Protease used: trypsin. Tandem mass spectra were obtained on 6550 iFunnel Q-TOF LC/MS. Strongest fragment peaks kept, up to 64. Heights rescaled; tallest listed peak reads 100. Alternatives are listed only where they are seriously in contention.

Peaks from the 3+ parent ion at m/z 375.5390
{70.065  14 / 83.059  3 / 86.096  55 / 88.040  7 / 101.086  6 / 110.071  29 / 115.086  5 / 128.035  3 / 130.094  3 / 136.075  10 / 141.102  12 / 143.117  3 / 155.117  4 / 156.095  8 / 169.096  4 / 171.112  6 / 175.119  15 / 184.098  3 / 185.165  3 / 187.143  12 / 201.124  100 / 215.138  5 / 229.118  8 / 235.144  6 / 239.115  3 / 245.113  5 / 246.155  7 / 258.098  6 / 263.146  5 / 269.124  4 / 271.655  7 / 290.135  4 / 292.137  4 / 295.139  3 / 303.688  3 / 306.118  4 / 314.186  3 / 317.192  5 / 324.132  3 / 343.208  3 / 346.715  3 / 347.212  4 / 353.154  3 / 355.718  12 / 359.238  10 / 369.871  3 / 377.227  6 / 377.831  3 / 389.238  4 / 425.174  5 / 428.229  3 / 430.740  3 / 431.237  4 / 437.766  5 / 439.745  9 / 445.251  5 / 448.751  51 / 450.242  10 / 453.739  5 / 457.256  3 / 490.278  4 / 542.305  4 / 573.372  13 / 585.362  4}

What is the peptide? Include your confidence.
DIGEHTILAR [0.98]

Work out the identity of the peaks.
175.119	y_1
246.155	y_2
359.238	y_3
573.372	y_5
355.718	y_6²⁺
448.751	y_8²⁺
229.118	b_2
346.715	y_6-H2O²⁺
439.745	y_8-H2O²⁺
88.040	a_1
201.124	a_2
143.117	internal-IG-CO
171.112	internal-IG
187.143	internal-TI-CO
215.138	internal-TI
239.115	internal-HT
306.118	internal-GEH-H2O
324.132	internal-GEH
425.174	internal-GEHT
86.096	immonium L/I
110.071	immonium H

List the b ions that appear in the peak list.
b2.

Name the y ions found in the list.
y1, y2, y3, y5, y6 and y8.

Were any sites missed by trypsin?
The peptide contains none.